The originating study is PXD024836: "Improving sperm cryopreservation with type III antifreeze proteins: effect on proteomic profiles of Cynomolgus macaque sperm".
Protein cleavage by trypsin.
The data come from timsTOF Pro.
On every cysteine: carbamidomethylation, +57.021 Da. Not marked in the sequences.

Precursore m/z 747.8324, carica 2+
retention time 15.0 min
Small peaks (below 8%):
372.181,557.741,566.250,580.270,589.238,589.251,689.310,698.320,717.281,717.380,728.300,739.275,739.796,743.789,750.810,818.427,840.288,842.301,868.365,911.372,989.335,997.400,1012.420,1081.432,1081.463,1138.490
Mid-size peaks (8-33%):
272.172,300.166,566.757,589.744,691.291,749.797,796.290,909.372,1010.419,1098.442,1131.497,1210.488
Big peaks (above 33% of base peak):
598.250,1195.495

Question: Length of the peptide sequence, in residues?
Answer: 12 residues long.

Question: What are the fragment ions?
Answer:
580.27: y5
868.37: y7 +CQ
997.40: y8 +E
1098.44: y9 +T
1195.50: y10 +P
598.25: y10++
691.29: y11++ +W
300.17: b2 +IW
1081.43: y9-NH3
1131.50: y10-CH4SO
566.25: y10-CH4SO++
589.25: y10-H2O++
589.74: y10-NH3++
272.17: a2
717.28: internal PTECQT

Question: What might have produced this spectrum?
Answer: IWPTECQTGQM[+15.9949]K [99%]

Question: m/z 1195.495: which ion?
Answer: m/z 1195.495: y10, the last 10 residues (PTECQTGQMK), charge 1+.

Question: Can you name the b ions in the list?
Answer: b2.

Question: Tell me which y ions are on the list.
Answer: y5, y7, y8, y9, y10 and y11.